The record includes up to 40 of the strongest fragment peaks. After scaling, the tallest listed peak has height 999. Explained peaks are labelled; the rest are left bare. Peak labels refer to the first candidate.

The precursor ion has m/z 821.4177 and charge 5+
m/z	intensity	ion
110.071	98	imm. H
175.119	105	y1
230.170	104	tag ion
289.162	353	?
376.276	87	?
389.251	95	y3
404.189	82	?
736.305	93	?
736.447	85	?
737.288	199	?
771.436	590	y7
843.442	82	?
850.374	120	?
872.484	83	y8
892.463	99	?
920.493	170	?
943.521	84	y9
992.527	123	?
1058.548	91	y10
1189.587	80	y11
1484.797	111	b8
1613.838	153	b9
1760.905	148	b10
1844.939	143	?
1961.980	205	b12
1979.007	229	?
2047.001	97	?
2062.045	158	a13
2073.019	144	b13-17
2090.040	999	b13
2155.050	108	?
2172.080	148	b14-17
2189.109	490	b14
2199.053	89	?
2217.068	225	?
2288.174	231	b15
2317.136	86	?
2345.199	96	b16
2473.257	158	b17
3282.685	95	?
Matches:
1) K(tmt)NHEEEMK(tmt)EFSNQVVGQVNVEMDATPGIDLTR 98%
Mods: a TMT 6/10/11-plex tag on K1 and a TMT 6/10/11-plex tag on K8; Elemental formula: C169[13C]8H286N46[15N]2O59S2; Calculated mass: 4102.0505 Da; Precursor error: +0.4 ppm; Bond coverage: 16 of 31; Taxon: Homo sapiens; Precursor neutral mass: 4102.052 Da

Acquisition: This one is from Homo sapiens. The sample: material: esophageal biopsy; multiplexed: Barrett's esophagus, paired adjacent normal and non-Barrett's control biopsies. Digestion protease: trypsin. Acquired on Q Exactive HF-X. The peak lists were processed by MaxQuant, which moves fragments of known charge to their 1+ m/z.